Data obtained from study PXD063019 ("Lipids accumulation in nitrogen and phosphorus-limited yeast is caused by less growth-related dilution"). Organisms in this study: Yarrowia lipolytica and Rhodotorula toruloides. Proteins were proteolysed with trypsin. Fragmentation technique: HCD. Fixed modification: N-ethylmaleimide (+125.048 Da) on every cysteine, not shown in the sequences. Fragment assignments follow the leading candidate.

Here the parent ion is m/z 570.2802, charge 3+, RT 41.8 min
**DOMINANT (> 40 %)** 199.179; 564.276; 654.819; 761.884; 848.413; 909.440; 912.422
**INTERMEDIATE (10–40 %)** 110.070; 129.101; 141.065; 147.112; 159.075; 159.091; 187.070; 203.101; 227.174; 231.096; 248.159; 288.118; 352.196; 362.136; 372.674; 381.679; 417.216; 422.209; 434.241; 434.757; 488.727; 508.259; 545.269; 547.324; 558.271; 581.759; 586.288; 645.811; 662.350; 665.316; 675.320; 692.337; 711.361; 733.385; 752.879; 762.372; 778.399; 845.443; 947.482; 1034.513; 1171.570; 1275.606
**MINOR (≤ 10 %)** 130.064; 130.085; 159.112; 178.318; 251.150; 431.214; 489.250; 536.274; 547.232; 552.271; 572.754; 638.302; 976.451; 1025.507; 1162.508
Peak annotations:
y(1) +K	147.11
y(2) +T	248.16
y(3) +W	434.24
y(4) +L	547.32
y(5) +D	662.35
y(6) +A	733.39
y(7) +D	848.41
y(8) +V	947.48
y(9) +S	1034.51
y(10) +H	1171.57
y(10)^2	586.29
y(11)^2 +H	654.82
y(12)^2 +L	711.36
y(13)^2 +T	761.88
y(13)^3	508.26
b(2) +GE	187.07
b(3) +T	288.12
b(6) +LHH	675.32
b(7)^2 +S	381.68
b(8)^2 +V	431.21
b(9) +D	976.45
b(9)^2	488.73
b(11) +AD	1162.51
b(11)^2	581.76
b(12) +L	1275.61
b(12)^2	638.30
y(1)-18	129.10
y(1)-17	130.09
y(3)-17	417.22
y(11)-18^2	645.81
y(13)-18^2	752.88
b(7)-18^2	372.67
b(8)-18^2	422.21
b(11)-18^2	572.75
a(2)	159.08
parent-18^3	564.28
int. ET-28	203.10
int. ET	231.10
int. LH	251.15
int. TLH	352.20
imm H	110.07
imm W	159.09
Ranked matches:
* GETLHHSVDADLWTK (prob. 99%)
Cleavages seen: 13 of 14
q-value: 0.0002